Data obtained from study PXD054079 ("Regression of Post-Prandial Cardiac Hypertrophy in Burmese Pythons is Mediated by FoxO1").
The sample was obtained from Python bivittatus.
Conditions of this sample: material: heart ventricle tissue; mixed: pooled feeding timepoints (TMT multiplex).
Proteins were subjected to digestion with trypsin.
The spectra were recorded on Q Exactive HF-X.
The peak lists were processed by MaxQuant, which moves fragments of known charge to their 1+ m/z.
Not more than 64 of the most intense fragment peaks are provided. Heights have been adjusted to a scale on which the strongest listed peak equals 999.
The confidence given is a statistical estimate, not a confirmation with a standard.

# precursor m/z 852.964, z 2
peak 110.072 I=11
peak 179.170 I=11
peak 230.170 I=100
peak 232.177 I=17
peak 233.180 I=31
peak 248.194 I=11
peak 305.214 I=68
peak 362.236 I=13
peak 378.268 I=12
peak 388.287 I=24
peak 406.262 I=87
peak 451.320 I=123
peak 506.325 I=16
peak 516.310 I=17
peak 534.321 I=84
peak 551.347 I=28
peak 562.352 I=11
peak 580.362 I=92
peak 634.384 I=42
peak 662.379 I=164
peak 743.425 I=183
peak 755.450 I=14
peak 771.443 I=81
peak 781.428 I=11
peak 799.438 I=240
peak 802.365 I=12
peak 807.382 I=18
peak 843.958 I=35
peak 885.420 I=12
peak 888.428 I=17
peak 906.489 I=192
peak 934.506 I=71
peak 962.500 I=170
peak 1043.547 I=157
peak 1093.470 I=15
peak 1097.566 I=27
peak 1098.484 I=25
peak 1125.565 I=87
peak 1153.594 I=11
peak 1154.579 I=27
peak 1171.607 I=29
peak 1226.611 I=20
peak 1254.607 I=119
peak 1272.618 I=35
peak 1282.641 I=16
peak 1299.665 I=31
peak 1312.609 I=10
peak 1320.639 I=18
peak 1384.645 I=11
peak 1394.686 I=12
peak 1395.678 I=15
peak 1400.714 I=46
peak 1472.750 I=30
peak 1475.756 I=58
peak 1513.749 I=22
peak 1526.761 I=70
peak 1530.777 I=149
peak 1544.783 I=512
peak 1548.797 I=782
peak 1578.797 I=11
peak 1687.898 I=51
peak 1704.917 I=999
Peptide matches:
1. [TMTpro]-TQQHYYEK[TMTpro], 99%
Calculated mass: 1703.9128 Da | Explained intensity: 60% | Bonds covered: 7 of 7 | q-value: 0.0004 | Source protein: Glycogen phosphorylase, muscle form (PYGM, P00489) | Location: 71-78 | Organism: Oryctolagus cuniculus
Annotation:
| m/z | ion |
|---|---|
| 110.07 | Imm-H |
| 305.21 | intact tag |
| 378.27 | a1 |
| 406.26 | b1 |
| 451.32 | y1 |
| 506.33 | a2 |
| 516.31 | b2-H2O |
| 534.32 | b2 |
| 562.35 | y2-H2O |
| 580.36 | y2 |
| 634.38 | a3 |
| 662.38 | b3 |
| 743.43 | y3 |
| 771.44 | a4 |
| 781.43 | b4-H2O |
| 799.44 | b4 |
| 843.96 | prec-H2O^2+ |
| 906.49 | y4 |
| 934.51 | a5 |
| 962.50 | b5 |
| 1043.55 | y5 |
| 1097.57 | a6 |
| 1125.57 | b6 |
| 1153.59 | y6-H2O |
| 1154.58 | y6-NH3 |
| 1171.61 | y6 |
| 1226.61 | a7 |
| 1254.61 | b7 |
| 1282.64 | y7-NH3 |
| 1299.67 | y7 |
| 1704.92 | prec |